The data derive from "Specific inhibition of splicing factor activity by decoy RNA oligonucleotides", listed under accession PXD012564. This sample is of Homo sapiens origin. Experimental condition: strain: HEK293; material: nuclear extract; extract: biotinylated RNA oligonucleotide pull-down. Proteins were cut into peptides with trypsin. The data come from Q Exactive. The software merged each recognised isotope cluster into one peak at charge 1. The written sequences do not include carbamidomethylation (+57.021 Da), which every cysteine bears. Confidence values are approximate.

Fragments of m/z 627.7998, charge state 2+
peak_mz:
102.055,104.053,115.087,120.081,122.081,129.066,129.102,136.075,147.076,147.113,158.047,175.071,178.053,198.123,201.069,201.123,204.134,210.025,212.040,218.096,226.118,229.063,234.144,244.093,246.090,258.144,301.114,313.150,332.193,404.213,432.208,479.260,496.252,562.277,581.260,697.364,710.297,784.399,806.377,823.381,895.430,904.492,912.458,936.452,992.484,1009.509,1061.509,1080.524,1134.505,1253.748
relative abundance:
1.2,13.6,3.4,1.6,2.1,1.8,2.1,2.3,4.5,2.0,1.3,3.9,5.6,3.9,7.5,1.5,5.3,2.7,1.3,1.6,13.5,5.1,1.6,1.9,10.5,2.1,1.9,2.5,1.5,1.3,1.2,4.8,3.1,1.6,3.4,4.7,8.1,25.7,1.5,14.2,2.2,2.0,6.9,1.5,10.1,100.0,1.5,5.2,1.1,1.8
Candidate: MNPQSAFFQGK (0.99)
Modified residues: none
Monoisotopic mass: 1253.5863 Da
Precursor mass error: -1.0 ppm
Protein: Sterol carrier protein 2 (SCP2, P22307)
Position in protein: 512-522
Precursor neutral mass: 1253.585 Da
Stretches of unproven order: A6-F7
Peaks accounted for:
  1009.51 y9
  784.40 y7
  104.05 imm. M
  226.12 internal-PQ
  246.09 b2
  992.48 y9-NH3
  912.46 y8
  204.13 y2
  229.06 b2-NH3
  479.26 y4
  697.36 y6
  198.12 internal-PQ-CO
  496.25 y9-H2O++
  313.15 internal-PQS
  895.43 y8-NH3
  129.10 y1-H2O
  147.11 y1
  562.28 y10++
  218.10 a2
  120.08 imm. F
  332.19 y3